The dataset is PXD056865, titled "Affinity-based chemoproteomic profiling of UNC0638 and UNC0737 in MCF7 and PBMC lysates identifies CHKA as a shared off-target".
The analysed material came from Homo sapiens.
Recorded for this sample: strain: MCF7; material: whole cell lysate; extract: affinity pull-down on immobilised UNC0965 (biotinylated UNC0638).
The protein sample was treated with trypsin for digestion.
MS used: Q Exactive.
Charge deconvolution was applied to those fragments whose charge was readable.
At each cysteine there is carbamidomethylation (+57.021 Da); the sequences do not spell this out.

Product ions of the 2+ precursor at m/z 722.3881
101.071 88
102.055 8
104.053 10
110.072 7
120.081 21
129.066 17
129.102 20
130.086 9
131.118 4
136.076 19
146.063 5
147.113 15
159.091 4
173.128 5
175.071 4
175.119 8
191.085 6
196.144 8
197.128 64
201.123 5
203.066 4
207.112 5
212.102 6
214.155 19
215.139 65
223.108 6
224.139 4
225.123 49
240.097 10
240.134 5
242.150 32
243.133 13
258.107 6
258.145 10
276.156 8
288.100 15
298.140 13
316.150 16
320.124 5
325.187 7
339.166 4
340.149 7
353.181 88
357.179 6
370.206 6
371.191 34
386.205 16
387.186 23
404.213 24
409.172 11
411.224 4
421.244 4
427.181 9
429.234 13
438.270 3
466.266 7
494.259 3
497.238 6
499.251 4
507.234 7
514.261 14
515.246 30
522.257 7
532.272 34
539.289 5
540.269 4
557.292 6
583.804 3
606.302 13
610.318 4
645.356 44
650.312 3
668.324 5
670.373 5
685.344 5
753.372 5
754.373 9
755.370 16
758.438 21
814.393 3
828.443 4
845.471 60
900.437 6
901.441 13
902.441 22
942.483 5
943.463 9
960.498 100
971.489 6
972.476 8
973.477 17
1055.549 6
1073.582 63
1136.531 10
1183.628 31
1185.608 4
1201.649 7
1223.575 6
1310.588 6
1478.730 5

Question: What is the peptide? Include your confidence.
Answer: ELQIDSLLQQEK
Assignment confidence: 99%

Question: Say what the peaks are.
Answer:
immonium Q: 101.071
a1: 102.055
y1-H2O: 129.102
y1-NH3: 130.086
y1: 147.113
internal SL-CO: 173.128
internal DS-CO: 175.071
internal SL: 201.123
internal DS: 203.066
internal LQ-CO: 214.155
a2: 215.139
b2-H2O: 225.123
internal QE-H2O: 240.097
internal LQ: 242.150
b2: 243.133
internal QE: 258.107
y2-H2O: 258.145
y2: 276.156
internal IDS-H2O: 298.140
internal IDS: 316.150
b3-H2O: 353.181
internal QID: 357.179
internal LQQ: 370.206
b3: 371.191
y3-H2O: 386.205
y3-NH3: 387.186
y3: 404.213
internal IDSL: 429.234
b4-H2O: 466.266
internal LQQE: 499.251
y4-H2O: 514.261
y4-NH3: 515.246
y4: 532.272
y5: 645.356
b6-H2O: 668.324
y6: 758.438
y7-NH3: 828.443
y7: 845.471
y8-H2O: 942.483
y8-NH3: 943.463
y8: 960.498
y9: 1073.582
y10-H2O: 1183.628
y10: 1201.649

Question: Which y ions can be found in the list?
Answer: y1, y2, y3, y4, y5, y6, y7, y8, y9 and y10.

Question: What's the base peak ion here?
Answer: The signal at m/z 960.498 corresponds to y8, namely the last 8 residues (DSLLQQEK), charge 1+.